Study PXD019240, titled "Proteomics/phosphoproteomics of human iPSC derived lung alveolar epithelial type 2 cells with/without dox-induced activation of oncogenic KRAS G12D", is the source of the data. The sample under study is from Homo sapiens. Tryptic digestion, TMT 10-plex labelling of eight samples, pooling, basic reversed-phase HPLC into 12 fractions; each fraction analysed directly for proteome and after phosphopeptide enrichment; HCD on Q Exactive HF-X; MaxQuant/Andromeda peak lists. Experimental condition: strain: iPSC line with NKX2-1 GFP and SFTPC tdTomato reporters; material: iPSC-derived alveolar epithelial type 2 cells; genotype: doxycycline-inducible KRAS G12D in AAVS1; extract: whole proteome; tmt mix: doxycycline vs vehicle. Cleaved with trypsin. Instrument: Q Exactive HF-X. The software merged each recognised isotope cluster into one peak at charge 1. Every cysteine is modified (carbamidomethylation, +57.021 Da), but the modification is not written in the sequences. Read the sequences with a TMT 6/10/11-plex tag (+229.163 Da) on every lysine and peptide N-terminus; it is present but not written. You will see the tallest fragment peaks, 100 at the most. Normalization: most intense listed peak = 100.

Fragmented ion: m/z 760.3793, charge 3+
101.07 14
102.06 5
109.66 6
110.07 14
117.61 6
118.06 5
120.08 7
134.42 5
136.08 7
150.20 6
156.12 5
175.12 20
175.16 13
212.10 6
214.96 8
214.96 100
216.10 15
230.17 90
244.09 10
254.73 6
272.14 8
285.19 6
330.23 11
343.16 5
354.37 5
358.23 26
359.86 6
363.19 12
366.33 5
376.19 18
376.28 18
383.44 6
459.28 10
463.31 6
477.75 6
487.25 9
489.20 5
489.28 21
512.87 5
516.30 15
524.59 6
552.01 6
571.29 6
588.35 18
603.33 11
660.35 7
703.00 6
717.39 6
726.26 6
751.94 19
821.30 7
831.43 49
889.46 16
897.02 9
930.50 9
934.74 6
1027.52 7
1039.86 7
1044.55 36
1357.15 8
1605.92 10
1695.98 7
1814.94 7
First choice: QTGSGTQTNMNVNEVISNR
Confidence: 99%
PTMs: only the fixed ones | Molecular formula: C88[13C]4H156N29[15N]O35S | Calculated mass: 2278.1175 Da | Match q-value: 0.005 | Protein: Fumarate hydratase, mitochondrial (FH, P07954) | Protein's organism: Homo sapiens | Precursor neutral mass: 2278.116 Da | Residues the ladder does not order: T6-Q7, T8-M10, S17-N18
What each peak is: imm(Q) (101.07); imm(E) (102.06); y1 (175.12); tag ion (230.17); y2-NH3 (272.14); a1 (330.23); int VNE (343.16); b1 (358.23); y3 (376.19); b2 (459.28); y4 (489.28); b3 (516.30); y5 (588.35); b4 (603.33); b5 (660.35); y6 (717.39); y7 (831.43); b7 (889.46); y8 (930.50); y9-NH3 (1027.52); y9 (1044.55)